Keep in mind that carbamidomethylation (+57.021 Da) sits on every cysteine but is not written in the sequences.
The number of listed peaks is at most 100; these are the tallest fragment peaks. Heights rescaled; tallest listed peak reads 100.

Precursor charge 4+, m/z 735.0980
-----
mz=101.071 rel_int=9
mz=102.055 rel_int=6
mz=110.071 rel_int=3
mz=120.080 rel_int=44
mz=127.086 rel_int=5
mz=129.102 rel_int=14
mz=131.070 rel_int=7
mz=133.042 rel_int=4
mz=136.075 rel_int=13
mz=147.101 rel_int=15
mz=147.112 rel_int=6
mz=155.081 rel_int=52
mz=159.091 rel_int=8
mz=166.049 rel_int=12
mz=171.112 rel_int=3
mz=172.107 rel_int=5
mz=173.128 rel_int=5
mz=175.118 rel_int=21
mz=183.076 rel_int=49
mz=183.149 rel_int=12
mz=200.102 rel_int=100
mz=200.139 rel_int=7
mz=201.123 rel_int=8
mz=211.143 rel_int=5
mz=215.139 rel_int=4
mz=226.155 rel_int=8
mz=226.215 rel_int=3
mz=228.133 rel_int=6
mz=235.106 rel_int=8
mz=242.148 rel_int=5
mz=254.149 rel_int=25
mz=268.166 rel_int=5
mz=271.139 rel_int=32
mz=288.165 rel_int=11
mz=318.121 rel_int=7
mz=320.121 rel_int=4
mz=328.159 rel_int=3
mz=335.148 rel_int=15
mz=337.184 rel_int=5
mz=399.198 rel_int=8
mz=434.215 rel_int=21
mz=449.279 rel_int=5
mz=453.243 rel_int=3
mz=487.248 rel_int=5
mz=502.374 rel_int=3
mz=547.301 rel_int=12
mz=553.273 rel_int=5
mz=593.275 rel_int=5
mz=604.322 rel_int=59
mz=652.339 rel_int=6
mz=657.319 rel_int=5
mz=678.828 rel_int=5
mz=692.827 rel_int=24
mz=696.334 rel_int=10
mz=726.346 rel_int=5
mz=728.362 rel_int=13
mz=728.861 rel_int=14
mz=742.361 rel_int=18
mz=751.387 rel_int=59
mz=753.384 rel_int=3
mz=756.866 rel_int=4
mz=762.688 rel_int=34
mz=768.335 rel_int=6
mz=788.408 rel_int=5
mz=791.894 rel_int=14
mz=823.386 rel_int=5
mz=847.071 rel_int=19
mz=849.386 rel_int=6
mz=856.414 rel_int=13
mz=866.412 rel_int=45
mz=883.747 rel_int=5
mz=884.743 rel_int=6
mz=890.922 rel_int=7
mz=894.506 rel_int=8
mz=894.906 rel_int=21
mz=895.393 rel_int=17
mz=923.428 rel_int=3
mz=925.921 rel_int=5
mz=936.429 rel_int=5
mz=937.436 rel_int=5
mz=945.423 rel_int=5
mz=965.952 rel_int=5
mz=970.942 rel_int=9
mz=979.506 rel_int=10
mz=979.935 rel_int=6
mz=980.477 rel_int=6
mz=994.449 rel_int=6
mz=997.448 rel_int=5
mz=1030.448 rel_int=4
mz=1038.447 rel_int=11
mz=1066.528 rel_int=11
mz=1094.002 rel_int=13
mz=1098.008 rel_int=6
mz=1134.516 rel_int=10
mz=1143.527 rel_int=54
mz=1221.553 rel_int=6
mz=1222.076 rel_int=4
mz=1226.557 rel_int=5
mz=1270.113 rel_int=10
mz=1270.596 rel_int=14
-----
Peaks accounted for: 175.118: y1 +R | 335.148: y2 +C | 434.215: y3 +V | 547.301: y4 +L | 604.322: y5 +G | 751.387: y6 +F | 866.412: y7 +D | 979.506: y8 +L | 1066.528: y9 +S | 1226.557: y10 +C | 1038.447: y18²⁺ | 1143.527: y20²⁺ +PL | 1270.113: y23²⁺ +PGV | 200.102: b2 +AQ | 271.139: b3 +A | 399.198: b4 +Q | 553.273: b6 +PG | 652.339: b7 +V | 318.121: y2-NH3 | 849.386: y7-NH3 | 1134.516: y20-H2O²⁺ | 183.076: b2-NH3 | 172.107: a2 | 127.086: internal-PG-CO | 155.081: internal-PG | 171.112: internal-LG | 173.128: internal-SL-CO | 183.149: internal-PL-CO | 200.139: internal-QV-CO | 201.123: internal-SL | 211.143: internal-PL | 228.133: internal-QV | 254.149: internal-PGV | 268.166: internal-PLG | 320.121: internal-DFG | 328.159: internal-QAQ | 101.071: immonium Q | 102.055: immonium E | 120.080: immonium F | 133.042: immonium C(cam)
Peptide: AQAQPGVPLGELGQVVECSLDFGLVCR with a calcium ion in place of two protons (+37.947 Da) (unlocalised) (0.90)
Source protein: Mucin-5B (MUC5B, Q9HC84)
Organism: Homo sapiens

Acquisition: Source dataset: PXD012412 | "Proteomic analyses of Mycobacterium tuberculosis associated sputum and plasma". The study's record names Mycobacterium tuberculosis and Homo sapiens. The sample: extract: FASP tryptic digest. Digestion protease: trypsin. Setup: Q Exactive, HCD.